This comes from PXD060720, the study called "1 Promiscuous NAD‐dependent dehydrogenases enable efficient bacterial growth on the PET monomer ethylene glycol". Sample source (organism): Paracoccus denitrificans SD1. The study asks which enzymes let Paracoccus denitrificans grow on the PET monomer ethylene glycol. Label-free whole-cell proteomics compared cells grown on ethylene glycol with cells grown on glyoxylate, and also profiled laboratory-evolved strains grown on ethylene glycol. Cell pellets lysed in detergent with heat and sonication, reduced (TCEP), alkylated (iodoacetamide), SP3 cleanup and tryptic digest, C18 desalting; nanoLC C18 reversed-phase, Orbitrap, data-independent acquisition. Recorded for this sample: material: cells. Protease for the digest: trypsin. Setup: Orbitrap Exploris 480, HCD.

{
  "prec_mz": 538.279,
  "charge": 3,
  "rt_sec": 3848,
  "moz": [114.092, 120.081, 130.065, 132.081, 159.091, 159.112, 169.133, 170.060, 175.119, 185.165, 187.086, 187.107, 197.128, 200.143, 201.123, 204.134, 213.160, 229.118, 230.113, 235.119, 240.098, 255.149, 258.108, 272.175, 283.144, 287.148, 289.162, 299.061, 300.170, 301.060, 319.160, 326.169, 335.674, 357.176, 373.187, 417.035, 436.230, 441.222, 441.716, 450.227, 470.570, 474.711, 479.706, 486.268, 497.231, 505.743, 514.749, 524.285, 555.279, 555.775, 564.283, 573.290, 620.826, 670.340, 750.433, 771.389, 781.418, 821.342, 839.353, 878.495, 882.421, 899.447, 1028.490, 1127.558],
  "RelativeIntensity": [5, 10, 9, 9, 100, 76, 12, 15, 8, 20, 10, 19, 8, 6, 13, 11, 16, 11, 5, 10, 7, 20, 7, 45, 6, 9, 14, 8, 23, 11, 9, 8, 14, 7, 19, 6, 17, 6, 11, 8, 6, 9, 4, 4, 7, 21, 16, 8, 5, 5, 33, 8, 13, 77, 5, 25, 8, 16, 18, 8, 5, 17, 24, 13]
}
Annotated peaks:
175.119,y1 +R
289.162,y3 +GG
436.230,y4 +F
573.290,y5 +H
287.148,y5++
670.340,y6 +P
335.674,y6++
771.389,y7 +T
899.447,y8 +Q
450.227,y8++
1028.490,y9 +E
514.749,y9++
1127.558,y10 +V
564.283,y10++
620.826,y11++ +L
187.107,b2 +SV
373.187,b3 +W
486.268,b4 +L
882.421,y8-NH3
441.222,y8-H2O++
441.716,y8-NH3++
505.743,y9-H2O++
555.279,y10-H2O++
555.775,y10-NH3++
159.112,a2
185.165,int. LV-CO
201.123,int. VE-CO
213.160,int. LV
229.118,int. VE
230.113,int. QT
235.119,int. PH
240.098,int. EQ-H2O
258.108,int. EQ
272.175,int. WL-CO
300.170,int. WL
357.176,int. VEQ
120.081,imm(F)
159.091,imm(W)
ID: SVWLVEQTPHFGGR
Certainty: very high
Modifications: none
Elemental formula: C74H109N21O20
Calculated mass: 1611.8158 Da
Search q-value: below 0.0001
Precursor neutral mass: 1611.815 Da